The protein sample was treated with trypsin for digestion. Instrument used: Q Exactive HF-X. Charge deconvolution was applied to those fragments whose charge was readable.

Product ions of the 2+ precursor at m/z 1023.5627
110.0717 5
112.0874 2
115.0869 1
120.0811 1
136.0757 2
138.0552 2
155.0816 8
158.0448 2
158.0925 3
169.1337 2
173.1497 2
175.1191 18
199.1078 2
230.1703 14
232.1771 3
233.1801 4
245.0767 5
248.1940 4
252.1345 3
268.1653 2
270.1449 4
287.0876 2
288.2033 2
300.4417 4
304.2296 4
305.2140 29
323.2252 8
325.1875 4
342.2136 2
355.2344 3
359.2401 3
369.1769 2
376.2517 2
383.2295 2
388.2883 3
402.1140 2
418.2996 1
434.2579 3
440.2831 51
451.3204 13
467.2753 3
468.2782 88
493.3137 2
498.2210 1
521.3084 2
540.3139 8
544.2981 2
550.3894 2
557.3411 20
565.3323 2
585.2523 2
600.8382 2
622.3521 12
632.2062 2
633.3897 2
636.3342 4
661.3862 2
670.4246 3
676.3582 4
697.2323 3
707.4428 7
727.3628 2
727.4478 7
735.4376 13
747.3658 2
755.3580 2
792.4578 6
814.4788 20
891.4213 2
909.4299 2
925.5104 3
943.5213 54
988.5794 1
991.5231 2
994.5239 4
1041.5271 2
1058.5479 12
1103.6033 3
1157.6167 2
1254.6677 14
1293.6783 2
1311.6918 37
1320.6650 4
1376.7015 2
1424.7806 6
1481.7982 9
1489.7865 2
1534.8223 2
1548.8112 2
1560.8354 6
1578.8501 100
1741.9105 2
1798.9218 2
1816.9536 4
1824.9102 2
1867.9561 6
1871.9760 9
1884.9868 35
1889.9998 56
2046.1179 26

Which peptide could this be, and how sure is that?
1. [TMTpro]-YPGIGPVDESGIPTAIR: 99%

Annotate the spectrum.
y1	175.1191
y2	288.2033
y3	359.2401
y5	557.3411
y6	670.4246
y7	727.4478
y8	814.4788
y9	943.5213
y10	1058.5479
y11	1157.6167
y12	1254.6677
y13	1311.6918
y14	1424.7806
y15	1481.7982
y16	1578.8501
b1	468.2782
b2	565.3323
b3	622.3521
b4	735.4376
b5	792.4578
b7	988.5794
b8	1103.6033
b11	1376.7015
b12	1489.7865
y1-NH3	158.0925
y3-NH3	342.2136
y5-NH3	540.3139
y9-H2O	925.5104
y10-NH3	1041.5271
y13-H2O	1293.6783
y16-H2O	1560.8354
a1	440.2831
a4	707.4428
precursor	2046.1179
internal PG	155.0816
internal PT	199.1078
internal DE	245.0767
internal PTA-H2O	252.1345
internal PGI	268.1653
internal PTA	270.1449
internal PGIG	325.1875
internal GPVD	369.1769
internal IPTA	383.2295
internal PGIGPV	521.3084
internal PVDESG	585.2523
imm R-NH3	112.0874
imm Y	136.0757
whole tag	305.2140

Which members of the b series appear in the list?
b1, b2, b3, b4, b5, b7, b8, b11 and b12.

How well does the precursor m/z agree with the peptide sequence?
The theoretical m/z is 1023.5632, which gives an error of -0.5 ppm.

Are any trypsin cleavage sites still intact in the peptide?
Missed cleavages: none.